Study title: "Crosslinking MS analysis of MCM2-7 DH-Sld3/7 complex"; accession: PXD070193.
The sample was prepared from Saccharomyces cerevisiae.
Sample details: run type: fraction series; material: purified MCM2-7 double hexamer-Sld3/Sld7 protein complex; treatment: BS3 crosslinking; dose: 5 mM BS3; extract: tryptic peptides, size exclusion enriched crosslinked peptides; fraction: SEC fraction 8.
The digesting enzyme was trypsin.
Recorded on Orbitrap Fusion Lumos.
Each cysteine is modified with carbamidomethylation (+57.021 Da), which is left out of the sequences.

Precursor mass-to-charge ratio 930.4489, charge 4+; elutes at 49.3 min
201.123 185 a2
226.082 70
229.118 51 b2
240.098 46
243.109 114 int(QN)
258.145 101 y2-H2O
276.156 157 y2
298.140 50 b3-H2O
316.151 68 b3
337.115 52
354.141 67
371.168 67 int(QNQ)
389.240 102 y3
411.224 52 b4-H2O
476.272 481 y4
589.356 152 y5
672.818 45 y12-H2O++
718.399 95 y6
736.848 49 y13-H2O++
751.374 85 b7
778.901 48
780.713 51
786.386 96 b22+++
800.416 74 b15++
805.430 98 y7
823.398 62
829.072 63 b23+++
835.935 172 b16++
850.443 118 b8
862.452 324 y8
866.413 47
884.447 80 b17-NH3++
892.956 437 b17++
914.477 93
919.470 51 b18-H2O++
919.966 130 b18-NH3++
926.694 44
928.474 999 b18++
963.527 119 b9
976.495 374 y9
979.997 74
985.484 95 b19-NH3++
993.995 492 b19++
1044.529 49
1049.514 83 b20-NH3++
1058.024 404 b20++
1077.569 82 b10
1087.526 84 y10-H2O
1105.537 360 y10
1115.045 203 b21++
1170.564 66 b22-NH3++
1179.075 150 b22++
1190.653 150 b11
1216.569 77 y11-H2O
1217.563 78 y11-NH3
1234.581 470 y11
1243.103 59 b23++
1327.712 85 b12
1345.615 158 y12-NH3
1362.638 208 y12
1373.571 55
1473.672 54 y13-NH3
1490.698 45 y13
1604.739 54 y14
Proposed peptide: DISIANHVINIHTGNANAMQNQQEENGSEISIEK (98%)
Chemical formula: C153H248N48O58S
Calculated mass: 3717.7653 Da
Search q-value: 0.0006
Protein's organism: Saccharomyces cerevisiae
Neutral mass: 3717.766 Da
Order taken from the database: D1-I2, I4-H7, T13-N15, E33-K34